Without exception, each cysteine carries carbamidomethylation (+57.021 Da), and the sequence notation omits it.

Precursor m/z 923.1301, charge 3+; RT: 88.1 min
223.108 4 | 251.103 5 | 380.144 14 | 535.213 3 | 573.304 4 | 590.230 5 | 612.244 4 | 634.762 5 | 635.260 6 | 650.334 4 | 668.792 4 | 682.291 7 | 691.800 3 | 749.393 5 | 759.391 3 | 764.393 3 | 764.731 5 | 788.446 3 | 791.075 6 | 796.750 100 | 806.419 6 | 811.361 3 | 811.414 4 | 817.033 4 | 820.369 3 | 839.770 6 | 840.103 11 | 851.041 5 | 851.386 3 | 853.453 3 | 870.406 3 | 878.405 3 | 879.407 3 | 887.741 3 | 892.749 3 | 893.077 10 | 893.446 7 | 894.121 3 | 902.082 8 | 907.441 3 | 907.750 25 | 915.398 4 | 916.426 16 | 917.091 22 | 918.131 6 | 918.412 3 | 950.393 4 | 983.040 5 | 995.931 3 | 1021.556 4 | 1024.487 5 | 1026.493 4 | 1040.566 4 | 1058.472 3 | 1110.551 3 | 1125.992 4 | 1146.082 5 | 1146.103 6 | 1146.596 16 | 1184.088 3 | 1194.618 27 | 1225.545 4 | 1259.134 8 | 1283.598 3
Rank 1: SYEPPDNFLEIEVVNPITHGLGGNR
Posterior probability: 0.90
Mods: none | Precursor error: +2.6 ppm | Intensity explained: 48% | Cleavages seen: 10 of 24 | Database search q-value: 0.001 | Neutral mass: 2766.368 Da | Order not fixed by the main ion series: P5-N7, L9-E10, I11-N15, P16-I17, T18-H19, G20-R25
Peak identities:
m/z 573.304: y6
m/z 811.414: y8 +TH
m/z 1021.556: y10 +PI
m/z 788.446: y15(2+)
m/z 983.040: y18(2+) +FLE
m/z 1146.103: y21(2+) +PDN
m/z 1194.618: y22(2+) +P
m/z 796.750: y22(3+)
m/z 1259.134: y23(2+) +E
m/z 839.770: y23(3+)
m/z 894.121: y24(3+) +Y
m/z 251.103: b2 +SY
m/z 380.144: b3 +E
m/z 950.393: b8
m/z 223.108: a2
m/z 840.103: y23(3+) M+1
m/z 1146.596: y21(2+) M+1

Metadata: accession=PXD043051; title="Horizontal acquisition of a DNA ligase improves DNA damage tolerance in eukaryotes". Sample organism: Adineta vaga. Recorded for this sample: material: whole animal soluble protein extract. The peptides come from proteins digested with trypsin. Source instrument: timsTOF Pro.